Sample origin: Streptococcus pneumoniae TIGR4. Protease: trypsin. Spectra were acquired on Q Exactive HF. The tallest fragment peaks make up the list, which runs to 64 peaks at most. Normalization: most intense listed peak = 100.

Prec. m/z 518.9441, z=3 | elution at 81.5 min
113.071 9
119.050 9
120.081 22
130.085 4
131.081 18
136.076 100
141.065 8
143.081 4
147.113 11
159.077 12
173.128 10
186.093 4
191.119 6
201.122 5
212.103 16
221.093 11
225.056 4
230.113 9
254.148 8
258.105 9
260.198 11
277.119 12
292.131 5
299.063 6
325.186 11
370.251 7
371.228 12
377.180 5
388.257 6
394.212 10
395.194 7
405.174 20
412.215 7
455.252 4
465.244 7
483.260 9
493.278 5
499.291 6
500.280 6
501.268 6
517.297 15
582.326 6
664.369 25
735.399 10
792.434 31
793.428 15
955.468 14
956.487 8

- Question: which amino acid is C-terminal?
  The residue is lysine (K).

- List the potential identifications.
  GTAASIVYGAFEQIK
Match probability: 99%

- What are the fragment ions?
  147.113: y1, 260.198: y2, 388.257: y3, 517.297: y4, 664.369: y5, 735.399: y6, 792.434: y7, 159.077: b2, 230.113: b3, 501.268: b6, 130.085: y1-NH3, 371.228: y3-NH3, 499.291: y4-H2O, 141.065: b2-H2O, 212.103: b3-H2O, 483.260: b6-H2O, 582.326: b7-H2O, 131.081: a2, 143.081: internal AA, 173.128: internal SI-CO, 201.122: internal SI, 221.093: internal YG, 277.119: internal FE, 292.131: internal YGA, 120.081: immonium F, 136.076: immonium Y

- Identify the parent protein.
  Small ribosomal subunit protein uS7 (rpsG, Q97SQ4), residues 37 to 51.

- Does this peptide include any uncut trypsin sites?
  Zero.

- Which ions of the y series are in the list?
  y1, y2, y3, y4, y5, y6 and y7.